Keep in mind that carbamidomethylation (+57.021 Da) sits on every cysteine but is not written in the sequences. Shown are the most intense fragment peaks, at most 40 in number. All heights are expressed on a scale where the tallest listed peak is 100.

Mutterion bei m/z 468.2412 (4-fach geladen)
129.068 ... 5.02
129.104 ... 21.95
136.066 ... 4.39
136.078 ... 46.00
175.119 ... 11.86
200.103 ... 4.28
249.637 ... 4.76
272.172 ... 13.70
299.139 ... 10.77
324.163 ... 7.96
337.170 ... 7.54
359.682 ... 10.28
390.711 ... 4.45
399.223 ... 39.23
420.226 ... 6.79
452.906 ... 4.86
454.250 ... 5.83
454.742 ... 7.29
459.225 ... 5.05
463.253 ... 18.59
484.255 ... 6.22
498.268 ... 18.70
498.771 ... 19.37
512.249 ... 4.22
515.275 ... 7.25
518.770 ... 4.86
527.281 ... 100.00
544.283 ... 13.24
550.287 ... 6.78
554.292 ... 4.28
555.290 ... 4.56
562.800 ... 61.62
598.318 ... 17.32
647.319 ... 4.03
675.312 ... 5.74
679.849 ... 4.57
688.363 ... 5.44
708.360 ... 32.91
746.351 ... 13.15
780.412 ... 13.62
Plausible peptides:
1. YYKGYAAGAQPRPSANR, 99%
Modified residues: none | Chemical formula: C83H124N26O24 | Error: +4.0 ppm | Matched intensity: 79% | Bonds covered: 11 of 16 | From protein: E3 ubiquitin-protein ligase RBBP6 (RBBP6, Q7Z6E9) | Taxon: Homo sapiens | Order not fixed by the main ion series: P11-R12, P13-N16
Fragment matches:
175.119,y1
544.283,y5
399.223,y7++
463.253,y8++
498.771,y9++
527.281,y10++
562.800,y11++
598.318,y12++
679.849,y13++
708.360,y14++
515.275,y15+++
512.249,b4
675.312,b5
746.351,b6
780.412,y7-NH3
390.711,y7-NH3++
454.250,y8-H2O++
454.742,y8-NH3++
518.770,y10-NH3++
554.292,y11-NH3++
299.139,a2
484.255,a4
647.319,a5
200.103,int AQ
420.226,int KGYA
136.078,immonium Y

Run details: Species sampled: Homo sapiens. Conditions of this sample: strain: HEK293T; material: cells. The protease used was trypsin. Peptides were fragmented with HCD.